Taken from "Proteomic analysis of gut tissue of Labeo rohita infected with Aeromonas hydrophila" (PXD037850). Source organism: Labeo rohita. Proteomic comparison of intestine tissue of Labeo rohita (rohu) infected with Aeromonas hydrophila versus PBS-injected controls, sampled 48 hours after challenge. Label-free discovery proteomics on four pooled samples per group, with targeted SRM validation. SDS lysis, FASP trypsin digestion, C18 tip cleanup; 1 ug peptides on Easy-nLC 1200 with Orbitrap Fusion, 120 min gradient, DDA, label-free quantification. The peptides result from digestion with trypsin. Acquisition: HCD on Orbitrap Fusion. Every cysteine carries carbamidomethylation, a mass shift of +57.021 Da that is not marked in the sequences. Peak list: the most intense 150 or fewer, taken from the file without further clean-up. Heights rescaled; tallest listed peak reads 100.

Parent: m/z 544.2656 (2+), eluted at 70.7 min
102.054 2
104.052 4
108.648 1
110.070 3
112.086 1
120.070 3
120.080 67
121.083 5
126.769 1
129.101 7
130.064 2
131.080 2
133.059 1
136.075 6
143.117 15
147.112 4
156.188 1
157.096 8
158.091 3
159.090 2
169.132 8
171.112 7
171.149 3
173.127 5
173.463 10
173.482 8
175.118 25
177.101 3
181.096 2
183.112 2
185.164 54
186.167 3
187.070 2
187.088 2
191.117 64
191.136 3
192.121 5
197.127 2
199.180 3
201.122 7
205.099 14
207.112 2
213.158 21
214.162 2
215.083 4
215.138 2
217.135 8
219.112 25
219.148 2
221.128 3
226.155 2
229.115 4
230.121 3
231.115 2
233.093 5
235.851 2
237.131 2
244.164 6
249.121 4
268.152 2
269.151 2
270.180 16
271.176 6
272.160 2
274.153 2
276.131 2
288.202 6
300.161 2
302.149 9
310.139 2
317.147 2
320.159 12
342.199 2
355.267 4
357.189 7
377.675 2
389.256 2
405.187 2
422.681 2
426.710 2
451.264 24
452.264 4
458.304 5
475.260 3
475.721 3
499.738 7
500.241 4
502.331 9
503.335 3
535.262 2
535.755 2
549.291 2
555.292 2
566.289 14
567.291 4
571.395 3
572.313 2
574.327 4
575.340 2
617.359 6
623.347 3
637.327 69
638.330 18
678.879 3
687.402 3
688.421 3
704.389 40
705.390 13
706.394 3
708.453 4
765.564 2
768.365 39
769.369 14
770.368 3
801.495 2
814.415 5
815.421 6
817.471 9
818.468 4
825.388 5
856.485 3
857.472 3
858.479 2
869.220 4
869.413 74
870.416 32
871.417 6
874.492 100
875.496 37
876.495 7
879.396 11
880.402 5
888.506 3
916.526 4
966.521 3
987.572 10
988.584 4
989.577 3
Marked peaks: y1 175.118; y2 288.202; y3 451.264; y4 566.289; y5 637.327; y6 768.365; y7 869.413; b2 219.112; b3 320.159; y1-NH3 158.091; y2-NH3 271.176; y8-H2O 2+ 499.738; b3-H2O 302.149; a2 191.117; prec-H2O 2+ 535.262; internal AD 187.070; internal TM-CO 205.099; internal TM-H2O 215.083; internal FT-CO 221.128; internal TM 233.093; internal FT 249.121; imm. M 104.052; imm. R-NH3 112.086; imm. F 120.080; imm. Y 136.075; imm. F isotope 121.083; a2 isotope 192.121; y3 isotope 452.264; y8-H2O 2+ isotope 500.241; y4 isotope 567.291; y5 isotope 638.330; y6 isotope 769.369; y6 2nd isotope 770.368; y7 isotope 870.416; y7 2nd isotope 871.417
Proposed sequence: AFTMADYLR (0.99)
PTMs: none
Chemical formula: C49H74N12O14S
Backbone bonds with an ion: 7 of 8
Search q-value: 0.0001
Taxon: Labeo rohita
Order not fixed by the main ion series: A1-F2
Likely interfering peptide: VLGISDTLIR, charge 2, m/z 543.83; its peaks: b2 213.158; b3 270.180; y4 502.331; y5 617.359; y6 704.389; y7 817.471; y8 874.492; y9 987.572